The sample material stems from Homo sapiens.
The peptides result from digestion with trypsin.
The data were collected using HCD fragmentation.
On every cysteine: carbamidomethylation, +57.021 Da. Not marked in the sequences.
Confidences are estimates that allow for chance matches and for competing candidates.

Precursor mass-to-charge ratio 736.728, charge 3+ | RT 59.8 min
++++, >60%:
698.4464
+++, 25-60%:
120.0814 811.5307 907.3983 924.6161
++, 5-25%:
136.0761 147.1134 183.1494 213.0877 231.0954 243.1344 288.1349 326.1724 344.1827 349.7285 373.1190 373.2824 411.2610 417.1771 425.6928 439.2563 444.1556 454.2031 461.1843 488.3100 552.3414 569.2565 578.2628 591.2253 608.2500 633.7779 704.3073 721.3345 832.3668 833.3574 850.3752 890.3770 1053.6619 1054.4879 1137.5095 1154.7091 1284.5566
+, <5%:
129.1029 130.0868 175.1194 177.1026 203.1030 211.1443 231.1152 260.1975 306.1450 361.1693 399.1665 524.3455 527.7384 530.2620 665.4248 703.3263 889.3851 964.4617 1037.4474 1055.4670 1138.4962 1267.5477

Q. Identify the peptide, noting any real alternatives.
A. QM(+15.99)NAFLEGFTELLPIDLIK - confident

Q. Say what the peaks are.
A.
120.0814 → immonium F
129.1029 → y1-18
130.0868 → y1-17
147.1134 → y1
183.1494 → int. LP-28
211.1443 → int. LP
243.1344 → int. LE
260.1975 → y2
288.1349 → int. GFT-18
306.1450 → int. GFT
326.1724 → int. PID
344.1827 → int. TEL
349.7285 → y6^2+
373.1190 → b3-17
373.2824 → y3
439.2563 → int. LPID
444.1556 → b4-17
461.1843 → b4
488.3100 → y4
552.3414 → int. PIDLI
591.2253 → b5-17
608.2500 → b5
698.4464 → y6
703.3263 → b6-18
704.3073 → b6-17
721.3345 → b6
811.5307 → y7
832.3668 → b7-18
833.3574 → b7-17
850.3752 → b7
889.3851 → b8-18
890.3770 → b8-17
907.3983 → b8
924.6161 → y8
1037.4474 → b9-17
1053.6619 → y9
1137.5095 → b10-18
1138.4962 → b10-17
1154.7091 → y10
1267.5477 → b11-17
1284.5566 → b11

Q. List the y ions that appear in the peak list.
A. y1, y2, y3, y4, y6, y7, y8, y9 and y10.

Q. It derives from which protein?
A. E3 ubiquitin-protein ligase NEDD4-like (NEDD4L, Q96PU5), residues 823 to 841.